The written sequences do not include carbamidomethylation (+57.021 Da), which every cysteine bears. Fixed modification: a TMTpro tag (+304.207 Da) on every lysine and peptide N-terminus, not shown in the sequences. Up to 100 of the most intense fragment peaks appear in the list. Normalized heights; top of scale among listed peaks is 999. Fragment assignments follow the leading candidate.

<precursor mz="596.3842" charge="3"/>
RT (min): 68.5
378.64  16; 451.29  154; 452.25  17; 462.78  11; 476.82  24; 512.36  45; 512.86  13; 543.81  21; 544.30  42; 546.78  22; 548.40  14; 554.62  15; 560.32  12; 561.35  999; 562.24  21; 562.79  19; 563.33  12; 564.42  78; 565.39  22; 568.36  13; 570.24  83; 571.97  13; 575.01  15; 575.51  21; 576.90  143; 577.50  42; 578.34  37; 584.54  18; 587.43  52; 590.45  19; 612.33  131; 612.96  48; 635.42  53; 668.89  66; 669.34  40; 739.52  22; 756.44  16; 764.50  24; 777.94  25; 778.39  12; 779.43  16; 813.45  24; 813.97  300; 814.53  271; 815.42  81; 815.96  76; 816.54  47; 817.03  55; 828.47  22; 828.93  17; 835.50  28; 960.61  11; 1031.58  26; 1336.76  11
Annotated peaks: 451.29 (y1); 452.25 (y1 M+1); 476.82 (b6²⁺); 512.36 (b7²⁺); 564.42 (y2); 565.39 (y2 M+1); 576.90 (b8²⁺); 612.33 (b9²⁺); 635.42 (y3); 668.89 (b10²⁺); 739.52 (b4-NH3); 756.44 (b4); 764.50 (y4); 835.50 (y5); 1031.58 (y7)
Sequences that fit:
- RVPVPVAEAIK 99%
Formula: C70[13C]14H145N17[15N]4O20; Intensity explained: 25%; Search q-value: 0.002; Protein: GDP-mannose 6-dehydrogenase (KY5_0166c, A0A291Q116); Protein's organism: Streptomyces formicae; Peptide ends: one end was not made by the enzyme; Stretches of unproven order: R1-V4, P5-V6

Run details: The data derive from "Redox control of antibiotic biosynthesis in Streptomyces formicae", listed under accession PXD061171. Sample organism: Streptomyces formicae. Recorded for this sample: material: whole-cell biomass; medium: SFM agar; time: 5 days growth. The digesting enzyme was trypsin. Run on Orbitrap Eclipse, fragmented with CID. Expect fragment mass errors of up to 0.5 m/z.